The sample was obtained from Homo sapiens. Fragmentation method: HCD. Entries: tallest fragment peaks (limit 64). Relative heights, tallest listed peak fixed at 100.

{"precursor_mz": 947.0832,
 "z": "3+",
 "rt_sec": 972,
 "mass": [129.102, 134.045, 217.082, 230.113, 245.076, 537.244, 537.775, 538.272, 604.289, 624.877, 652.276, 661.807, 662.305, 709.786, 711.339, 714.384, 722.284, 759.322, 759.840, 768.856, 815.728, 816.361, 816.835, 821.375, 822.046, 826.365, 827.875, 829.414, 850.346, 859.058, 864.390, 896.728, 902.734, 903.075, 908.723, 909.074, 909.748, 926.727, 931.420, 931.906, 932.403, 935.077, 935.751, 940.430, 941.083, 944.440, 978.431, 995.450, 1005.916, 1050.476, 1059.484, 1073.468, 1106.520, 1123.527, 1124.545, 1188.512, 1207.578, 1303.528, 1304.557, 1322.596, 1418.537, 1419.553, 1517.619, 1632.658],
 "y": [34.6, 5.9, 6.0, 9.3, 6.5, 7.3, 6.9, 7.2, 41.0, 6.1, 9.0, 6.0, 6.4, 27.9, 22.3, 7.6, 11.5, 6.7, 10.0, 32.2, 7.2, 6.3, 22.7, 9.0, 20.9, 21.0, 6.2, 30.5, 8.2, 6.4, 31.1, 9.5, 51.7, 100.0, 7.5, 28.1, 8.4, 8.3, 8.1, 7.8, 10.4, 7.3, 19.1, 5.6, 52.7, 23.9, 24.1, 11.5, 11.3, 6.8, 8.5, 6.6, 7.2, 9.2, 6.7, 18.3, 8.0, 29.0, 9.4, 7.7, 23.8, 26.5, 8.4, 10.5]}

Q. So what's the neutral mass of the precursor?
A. The expression (m/z − 1.00728) × 3 evaluates to 2838.228 Da.

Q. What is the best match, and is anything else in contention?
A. TGKRAAEDDEDDDVDTKKQKTDEDD
Probability correct: 99%
Runners-up: none found

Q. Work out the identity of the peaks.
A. 134.045 y1 | 217.082 DT internal | 245.076 ED internal | 537.244 b10²⁺ | 604.289 y10²⁺ | 652.276 b12²⁺ | 661.807 y11²⁺ | 662.305 y11²⁺ iso1 | 709.786 b13²⁺ | 711.339 y12²⁺ | 714.384 b7 | 722.284 y6 | 759.322 b14²⁺ | 759.840 y13-H2O²⁺ | 768.856 y13²⁺ | 816.835 b15²⁺ | 826.365 y14²⁺ | 829.414 b8 | 850.346 y7 | 931.420 b17²⁺ | 941.083 parent-H2O³⁺ | 944.440 b9 | 978.431 y8 | 995.450 b18²⁺ | 1005.916 y17²⁺ | 1050.476 b19-H2O²⁺ | 1059.484 b19²⁺ | 1073.468 b10 | 1106.520 y9 | 1123.527 b20²⁺ | 1188.512 b11 | 1207.578 y10 | 1303.528 b12 | 1322.596 y11 | 1517.619 b14 | 1632.658 b15

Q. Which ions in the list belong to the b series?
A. b7, b8, b9, b10, b11, b12, b13, b14, b15, b17, b18, b19 and b20.

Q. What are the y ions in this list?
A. y1, y6, y7, y8, y9, y10, y11, y12, y13, y14 and y17.

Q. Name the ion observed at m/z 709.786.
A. That peak, m/z 709.786, is b13²⁺: the first 13 residues (TGKRAAEDDEDDD), charge 2+.